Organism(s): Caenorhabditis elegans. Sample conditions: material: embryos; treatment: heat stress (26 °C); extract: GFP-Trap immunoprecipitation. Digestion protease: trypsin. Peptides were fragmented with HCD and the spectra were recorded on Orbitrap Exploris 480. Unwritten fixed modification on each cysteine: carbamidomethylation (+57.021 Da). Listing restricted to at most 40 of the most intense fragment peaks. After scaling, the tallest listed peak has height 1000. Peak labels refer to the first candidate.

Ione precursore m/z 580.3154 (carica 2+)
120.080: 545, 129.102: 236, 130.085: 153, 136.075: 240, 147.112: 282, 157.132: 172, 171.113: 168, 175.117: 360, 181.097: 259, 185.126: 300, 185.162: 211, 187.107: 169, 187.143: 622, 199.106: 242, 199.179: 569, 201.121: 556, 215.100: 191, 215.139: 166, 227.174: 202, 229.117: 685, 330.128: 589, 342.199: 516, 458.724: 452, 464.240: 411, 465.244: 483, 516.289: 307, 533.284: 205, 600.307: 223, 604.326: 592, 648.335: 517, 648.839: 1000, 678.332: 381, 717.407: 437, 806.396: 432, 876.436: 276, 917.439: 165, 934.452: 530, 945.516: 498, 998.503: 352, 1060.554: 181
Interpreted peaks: [(147.112, "y1 +K"), (533.284, "y5"), (604.326, "y6 +A"), (717.407, "y7 +L"), (945.516, "y9 +DL"), (1060.554, "y10 +D"), (215.100, "b2 +VD"), (330.128, "b3 +D"), (129.102, "y1-H2O"), (130.085, "y1-NH3"), (187.107, "a2"), (342.199, "int. DLL")]
Assignment: VDDLLASLGEK 99%
Mods: none | Error: +2.6 ppm | Backbone bonds with an ion: 7 of 10 | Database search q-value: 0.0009 | Protein match: AAA+ ATPase domain-containing protein (ctf-18, Q21350) | Location: 303-313 | Taxon: Caenorhabditis elegans | Measured neutral mass: 1158.616 Da | Stretches of unproven order: S7-E10